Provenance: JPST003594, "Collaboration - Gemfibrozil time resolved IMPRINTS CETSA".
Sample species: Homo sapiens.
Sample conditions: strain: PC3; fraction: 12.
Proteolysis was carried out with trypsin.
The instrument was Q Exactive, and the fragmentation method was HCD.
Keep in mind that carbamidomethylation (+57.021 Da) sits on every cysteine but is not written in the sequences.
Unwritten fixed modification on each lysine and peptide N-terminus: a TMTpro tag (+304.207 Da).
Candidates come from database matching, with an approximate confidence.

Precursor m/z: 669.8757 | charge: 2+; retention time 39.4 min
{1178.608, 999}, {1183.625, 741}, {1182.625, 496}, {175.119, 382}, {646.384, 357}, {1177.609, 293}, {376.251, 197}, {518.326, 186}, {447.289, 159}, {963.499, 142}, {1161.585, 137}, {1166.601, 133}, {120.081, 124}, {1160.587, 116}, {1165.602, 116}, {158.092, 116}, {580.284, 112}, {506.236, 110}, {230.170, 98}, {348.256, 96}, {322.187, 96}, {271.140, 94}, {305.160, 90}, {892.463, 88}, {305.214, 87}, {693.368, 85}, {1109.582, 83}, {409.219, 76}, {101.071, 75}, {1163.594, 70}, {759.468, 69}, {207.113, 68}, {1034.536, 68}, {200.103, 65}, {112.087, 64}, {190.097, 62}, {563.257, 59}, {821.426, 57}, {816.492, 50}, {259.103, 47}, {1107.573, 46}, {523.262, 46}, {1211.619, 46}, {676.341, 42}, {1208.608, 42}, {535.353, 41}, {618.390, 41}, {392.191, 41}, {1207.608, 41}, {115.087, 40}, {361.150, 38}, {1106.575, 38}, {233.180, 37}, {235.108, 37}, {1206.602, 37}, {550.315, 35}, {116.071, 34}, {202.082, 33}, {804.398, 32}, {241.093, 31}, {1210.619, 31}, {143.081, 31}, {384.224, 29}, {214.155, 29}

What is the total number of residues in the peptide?
The peptide has 10 residues.

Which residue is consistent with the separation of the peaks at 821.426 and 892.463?
Peak-to-peak difference 71.037; matches alanine (A), residue mass 71.037.

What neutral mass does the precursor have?
A neutral mass of 1337.737 Da follows from (m/z − 1.00728) × 2.

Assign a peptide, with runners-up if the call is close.
#1 AAAQIGNSFR [0.99]

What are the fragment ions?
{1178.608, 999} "?", {1183.625, 741} "?", {1182.625, 496} "?", {175.119, 382} "y1", {646.384, 357} "b4", {1177.609, 293} "?", {376.251, 197} "b1", {518.326, 186} "b3", {447.289, 159} "b2", {963.499, 142} "y9", {1161.585, 137} "?", {1166.601, 133} "?", {120.081, 124} "imm. F", {1160.587, 116} "?", {1165.602, 116} "?", {158.092, 116} "y1-NH3", {580.284, 112} "y5", {506.236, 110} "y4-NH3", {230.170, 98} "?", {348.256, 96} "a1", {322.187, 96} "y2", {271.140, 94} "internal AAQ", {305.160, 90} "y2-NH3", {892.463, 88} "y8", {305.214, 87} "whole tag", {693.368, 85} "y6", {1109.582, 83} "?", {409.219, 76} "y3", {101.071, 75} "imm. Q", {1163.594, 70} "?", {759.468, 69} "b5", {207.113, 68} "?", {1034.536, 68} "?", {200.103, 65} "?", {112.087, 64} "imm. R-NH3", {190.097, 62} "?", {563.257, 59} "y5-NH3", {821.426, 57} "y7", {816.492, 50} "b6", {259.103, 47} "internal GNS", {1107.573, 46} "?", {523.262, 46} "y4", {1211.619, 46} "?", {676.341, 42} "y6-NH3", {1208.608, 42} "?", {535.353, 41} "?", {618.390, 41} "a4", {392.191, 41} "y3-NH3", {1207.608, 41} "?", {115.087, 40} "?", {361.150, 38} "?", {1106.575, 38} "?", {233.180, 37} "?", {235.108, 37} "?", {1206.602, 37} "?", {550.315, 35} "?", {116.071, 34} "?", {202.082, 33} "?", {804.398, 32} "y7-NH3", {241.093, 31} "internal GNS-H2O", {1210.619, 31} "?", {143.081, 31} "?", {384.224, 29} "internal AAQI", {214.155, 29} "?"